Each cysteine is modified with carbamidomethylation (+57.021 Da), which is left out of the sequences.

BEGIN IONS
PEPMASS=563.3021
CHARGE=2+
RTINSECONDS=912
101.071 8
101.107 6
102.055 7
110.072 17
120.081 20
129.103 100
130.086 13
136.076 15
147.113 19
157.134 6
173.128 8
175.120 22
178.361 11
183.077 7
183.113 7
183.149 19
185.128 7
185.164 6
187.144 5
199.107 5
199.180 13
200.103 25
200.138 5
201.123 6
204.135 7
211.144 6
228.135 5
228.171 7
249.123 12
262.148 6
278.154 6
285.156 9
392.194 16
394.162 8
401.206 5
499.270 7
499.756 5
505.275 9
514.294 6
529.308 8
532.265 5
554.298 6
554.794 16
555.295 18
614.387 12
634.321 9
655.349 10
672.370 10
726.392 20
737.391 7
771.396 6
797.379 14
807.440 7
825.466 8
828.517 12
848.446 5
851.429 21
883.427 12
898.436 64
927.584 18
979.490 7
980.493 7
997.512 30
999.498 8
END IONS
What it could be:
- KVTYEINMK (almost certain, 99%)
Bond coverage: 8 of 8 | Species: Vibrio cholerae
Fragment matches:
- 147.113: y1
- 278.154: y2
- 392.194: y3
- 505.275: y4
- 634.321: y5
- 797.379: y6
- 898.436: y7
- 997.512: y8
- 228.171: b2
- 848.446: b7
- 979.490: b8
- 129.103: y1-H2O
- 130.086: y1-NH3
- 980.493: y8-NH3
- 211.144: b2-NH3
- 101.107: a1
- 554.298: precursor-H2O^2
- 554.794: precursor-NH3^2
- 394.162: internal TYE
- 102.055: imm(E)
- 136.076: imm(Y)
- 555.295: precursor-NH3^2 iso1

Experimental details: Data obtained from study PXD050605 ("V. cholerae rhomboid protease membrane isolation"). Organism of origin: Vibrio cholerae O1 biovar El Tor str. N16961. Conditions of this sample: strain: N16961; material: membrane fraction; fraction: gel band 10. Digestion of the proteins employed trypsin. Spectra were acquired on Orbitrap Fusion Lumos.